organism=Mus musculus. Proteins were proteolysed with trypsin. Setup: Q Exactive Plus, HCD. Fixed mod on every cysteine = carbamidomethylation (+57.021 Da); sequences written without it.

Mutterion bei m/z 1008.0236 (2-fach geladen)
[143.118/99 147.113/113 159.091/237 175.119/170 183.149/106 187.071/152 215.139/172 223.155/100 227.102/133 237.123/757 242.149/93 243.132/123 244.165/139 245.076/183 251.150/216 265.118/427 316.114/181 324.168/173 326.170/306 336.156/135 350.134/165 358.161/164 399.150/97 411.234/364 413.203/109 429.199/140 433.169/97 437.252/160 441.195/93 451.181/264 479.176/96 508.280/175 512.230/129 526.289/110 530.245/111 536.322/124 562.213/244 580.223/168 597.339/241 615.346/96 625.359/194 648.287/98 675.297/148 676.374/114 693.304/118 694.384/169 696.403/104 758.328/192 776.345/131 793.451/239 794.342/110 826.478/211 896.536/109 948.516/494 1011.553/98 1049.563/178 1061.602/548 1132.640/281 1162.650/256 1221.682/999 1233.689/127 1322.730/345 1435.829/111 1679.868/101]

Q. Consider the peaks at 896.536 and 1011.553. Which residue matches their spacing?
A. Measured gap 115.017 versus residue mass 115.027: a match to aspartate (D).

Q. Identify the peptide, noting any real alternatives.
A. TYADELTPIDSIVSVHIAA - very high

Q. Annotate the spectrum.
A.
187.071  int(AD)
215.139  int(LT)
223.155  int(HI-28)
237.123  a2
243.132  int(EL)
245.076  int(DE)
251.150  int(HI)
265.118  b2
316.114  int(ADE)
324.168  int(SVH)
326.170  int(PID)
336.156  b3
350.134  int(YAD)
358.161  int(DEL)
411.234  y4
413.203  int(PIDS)
429.199  int(ADEL)
433.169  b4-18
437.252  int(SVHI)
451.181  b4
479.176  int(YADE)
526.289  int(PIDSI)
562.213  b5-18
580.223  b5
597.339  y6
625.359  int(PIDSIV)
675.297  b6-18
693.304  b6
696.403  y7
776.345  b7-18
794.342  b7
896.536  y9
1011.553  y10
1221.682  y12
1322.730  y13
1435.829  y14
1679.868  y16